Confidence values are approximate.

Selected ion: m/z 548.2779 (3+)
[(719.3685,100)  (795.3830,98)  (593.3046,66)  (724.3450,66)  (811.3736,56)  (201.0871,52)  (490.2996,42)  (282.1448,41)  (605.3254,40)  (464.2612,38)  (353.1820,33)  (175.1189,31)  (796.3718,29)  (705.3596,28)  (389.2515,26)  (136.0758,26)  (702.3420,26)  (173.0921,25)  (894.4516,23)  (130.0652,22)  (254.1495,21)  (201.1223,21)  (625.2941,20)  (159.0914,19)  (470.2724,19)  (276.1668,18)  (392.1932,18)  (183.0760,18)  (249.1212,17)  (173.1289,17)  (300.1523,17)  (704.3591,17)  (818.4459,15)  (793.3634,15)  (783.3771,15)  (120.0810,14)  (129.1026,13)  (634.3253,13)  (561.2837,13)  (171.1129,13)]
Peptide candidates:
- LASHTDWINDTITR (99%)
Modifications: none
Formula: C71H111N21O24
Precursor mass error: +0.5 ppm
Share of listed intensity explained: 36%
Backbone bonds with an ion: 8 of 13
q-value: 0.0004
Protein's organism: Psylliodes chrysocephalus
Stretches of unproven order: L1-D6
Annotated peaks: 719.37 [y6], 811.37 [b7], 490.30 [y4], 605.33 [y5], 175.12 [y1], 389.25 [y3], 702.34 [y6-17], 254.15 [b3-18], 625.29 [b6], 159.09 [immonium W], 276.17 [y2], 793.36 [b7-18], 783.38 [a7]
Apparently also in the isolation window: EAVAMEAFAR/2 at m/z 547.77, with 201.09 [b2], 464.26 [y4], 593.30 [y5], 724.35 [y6], 795.38 [y7], 894.45 [y8]

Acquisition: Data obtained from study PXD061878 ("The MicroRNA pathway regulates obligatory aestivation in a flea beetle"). Sample species: Psylliodes chrysocephalus. Experimental condition: material: whole body, adult females (pool of 4). Digestion of the proteins employed trypsin. Instrument and fragmentation method: Q Exactive, HCD.